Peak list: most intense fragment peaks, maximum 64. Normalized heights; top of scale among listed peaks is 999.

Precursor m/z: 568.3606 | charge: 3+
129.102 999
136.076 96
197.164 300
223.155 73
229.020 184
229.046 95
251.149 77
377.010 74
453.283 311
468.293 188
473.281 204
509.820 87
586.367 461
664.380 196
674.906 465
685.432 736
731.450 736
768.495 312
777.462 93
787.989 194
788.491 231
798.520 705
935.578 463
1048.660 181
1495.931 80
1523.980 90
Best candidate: KILGGSVLHLVLALRGG
Certainty: 99%
Formula: C78H139N23O19; Monoisotopic mass: 1702.0618 Da; Precursor error: -1.0 ppm; Protein match: Ubiquitin-like protein NEDD8 (NEDD8, Q15843); Organism: Homo sapiens; Residues the ladder does not order: G4-V7, A13-G17
Fragment matches: internal LH-CO at 223.155; internal LH at 251.149; b9^2+ at 453.283; y9^2+ at 468.293; y5 at 473.281; b10^2+ at 509.820; y6 at 586.367; y14^2+ at 674.906; y7 at 685.432; y15^2+ at 731.450; b8 at 768.495; y16^2+ at 787.989; y16^2+ M+1 at 788.491; y8 at 798.520; y9 at 935.578; y10 at 1048.660

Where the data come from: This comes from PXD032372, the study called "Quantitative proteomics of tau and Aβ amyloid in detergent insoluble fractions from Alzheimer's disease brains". Sample organism: Homo sapiens. Recorded for this sample: material: frontal cortex; clinical group: Alzheimer's disease. The peptides result from digestion with Lys-N. The measurements used Orbitrap Eclipse as the mass spectrometer and HCD for fragmentation.